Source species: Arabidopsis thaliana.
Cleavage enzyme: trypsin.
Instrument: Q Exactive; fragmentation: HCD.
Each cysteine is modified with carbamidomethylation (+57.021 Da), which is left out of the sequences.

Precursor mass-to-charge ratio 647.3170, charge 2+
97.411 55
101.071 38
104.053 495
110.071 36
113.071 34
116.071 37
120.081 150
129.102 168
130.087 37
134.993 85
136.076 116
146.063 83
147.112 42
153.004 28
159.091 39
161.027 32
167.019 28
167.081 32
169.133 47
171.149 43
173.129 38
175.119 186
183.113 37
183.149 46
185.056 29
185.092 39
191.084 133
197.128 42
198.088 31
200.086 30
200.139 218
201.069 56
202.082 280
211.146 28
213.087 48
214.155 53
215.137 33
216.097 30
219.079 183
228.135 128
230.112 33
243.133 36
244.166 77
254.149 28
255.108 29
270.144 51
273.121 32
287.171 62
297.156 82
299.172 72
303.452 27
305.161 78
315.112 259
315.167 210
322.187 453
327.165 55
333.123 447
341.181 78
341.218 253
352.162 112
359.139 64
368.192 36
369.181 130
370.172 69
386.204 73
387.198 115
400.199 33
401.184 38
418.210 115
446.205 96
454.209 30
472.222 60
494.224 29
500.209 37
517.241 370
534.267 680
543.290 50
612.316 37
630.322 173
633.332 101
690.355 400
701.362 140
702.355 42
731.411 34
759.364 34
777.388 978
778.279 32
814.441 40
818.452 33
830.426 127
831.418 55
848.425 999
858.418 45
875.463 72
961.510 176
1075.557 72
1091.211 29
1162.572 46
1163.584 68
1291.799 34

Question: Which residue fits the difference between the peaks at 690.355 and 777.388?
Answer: Observed difference: 87.033. Matching residue: serine (S). Residue mass: 87.032.

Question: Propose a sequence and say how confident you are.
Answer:
1. MSNLASGVPDRF | very high

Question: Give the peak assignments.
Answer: 104.053 [M immonium] | 120.081 [F immonium] | 169.133 [internal VP-CO] | 185.092 [internal PD-CO] | 191.084 [a2] | 197.128 [internal VP] | 198.088 [internal ASG-H2O] | 200.139 [internal NL-CO] | 201.069 [b2-H2O] | 202.082 [internal SN] | 213.087 [internal PD] | 216.097 [internal ASG] | 219.079 [b2] | 228.135 [internal NL] | 254.149 [internal GVP] | 297.156 [internal SNL-H2O] | 299.172 [internal NLA] | 305.161 [y2-NH3] | 315.112 [b3-H2O] | 315.167 [internal SNL] | 322.187 [y2] | 333.123 [b3] | 341.181 [internal SGVP] | 386.204 [internal SNLA] | 418.210 [a4] | 446.205 [b4] | 517.241 [b5] | 534.267 [y4] | 633.332 [y5] | 690.355 [y6] | 777.388 [y7] | 848.425 [y8] | 961.510 [y9] | 1075.557 [y10]